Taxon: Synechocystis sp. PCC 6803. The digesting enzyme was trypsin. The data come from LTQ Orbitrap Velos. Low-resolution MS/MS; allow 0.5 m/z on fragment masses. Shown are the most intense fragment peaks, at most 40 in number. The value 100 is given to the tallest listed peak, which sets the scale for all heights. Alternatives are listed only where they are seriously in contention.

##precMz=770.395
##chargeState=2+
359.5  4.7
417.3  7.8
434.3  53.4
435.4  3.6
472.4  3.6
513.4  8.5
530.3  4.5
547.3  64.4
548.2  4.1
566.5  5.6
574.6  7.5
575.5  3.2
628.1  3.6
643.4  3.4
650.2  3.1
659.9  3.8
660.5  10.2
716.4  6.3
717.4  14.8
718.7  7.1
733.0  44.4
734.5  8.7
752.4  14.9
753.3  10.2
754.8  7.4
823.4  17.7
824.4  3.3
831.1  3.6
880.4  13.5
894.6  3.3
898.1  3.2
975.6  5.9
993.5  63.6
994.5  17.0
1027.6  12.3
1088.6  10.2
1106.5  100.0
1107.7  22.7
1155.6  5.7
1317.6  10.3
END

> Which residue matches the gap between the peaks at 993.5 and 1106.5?
The spacing of 113.0 matches leucine or isoleucine (L/I), whose residue mass is 113.1.

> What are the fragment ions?
1106.5 [b10], 547.3 [y5], 993.5 [b9], 434.3 [y4], 1107.7 [b10 iso1], 823.4 [b7], 994.5 [b9 iso1], 717.4 [y7], 880.4 [y8 or b8], 1027.6 [y9], 1317.6 [b12], 660.5 [y6 or b6], 1088.6 [b10-H2O], 513.4 [b5], 417.3 [y4-NH3], 975.6 [b9-H2O], 1155.6 [y10], 530.3 [y5-NH3], 548.2 [y5 iso1], 435.4 [y4 iso1], 824.4 [b7 iso1]

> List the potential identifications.
1. DGVLQFYGLLPNFG, 99%